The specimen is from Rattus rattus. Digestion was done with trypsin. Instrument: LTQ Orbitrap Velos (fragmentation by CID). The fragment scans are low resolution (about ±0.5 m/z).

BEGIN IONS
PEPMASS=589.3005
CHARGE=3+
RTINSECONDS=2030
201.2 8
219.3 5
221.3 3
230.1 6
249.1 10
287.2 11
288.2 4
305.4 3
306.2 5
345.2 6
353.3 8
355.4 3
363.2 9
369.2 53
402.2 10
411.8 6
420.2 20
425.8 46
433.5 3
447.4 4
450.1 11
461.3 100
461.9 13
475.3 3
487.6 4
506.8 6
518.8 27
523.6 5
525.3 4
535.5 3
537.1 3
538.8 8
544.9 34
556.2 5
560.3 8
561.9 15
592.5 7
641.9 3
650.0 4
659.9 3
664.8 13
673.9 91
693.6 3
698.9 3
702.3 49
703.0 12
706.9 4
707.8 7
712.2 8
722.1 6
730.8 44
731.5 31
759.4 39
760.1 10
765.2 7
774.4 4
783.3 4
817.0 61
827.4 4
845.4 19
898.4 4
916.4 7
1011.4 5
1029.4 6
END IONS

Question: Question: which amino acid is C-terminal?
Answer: Aspartate, symbol D.

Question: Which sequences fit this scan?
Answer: (itraq8)-K(itraq8)LADM(ox)YGGGDD - 0.99

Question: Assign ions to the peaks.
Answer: 249.1: y2, 306.2: y3, 345.2: y4-H2O, 363.2: y4, 369.2: b1++, 402.2: y5-H2O, 420.2: y5, 425.8: b2++, 461.3: b3++, 518.8: b4++, 592.5: b5++, 664.8: b6-H2O++, 673.9: b6++, 702.3: b7++, 730.8: b8++, 759.4: b9++, 817.0: b10++, 845.4: y8, 916.4: y9, 1029.4: y10

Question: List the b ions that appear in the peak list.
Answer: b1, b2, b3, b4, b5, b6, b7, b8, b9 and b10.

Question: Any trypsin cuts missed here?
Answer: Missed cleavage count: 1; located after K1.

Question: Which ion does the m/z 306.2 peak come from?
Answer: Peak at m/z 306.2, assigned y3: the last 3 residues (GDD), charge 1+.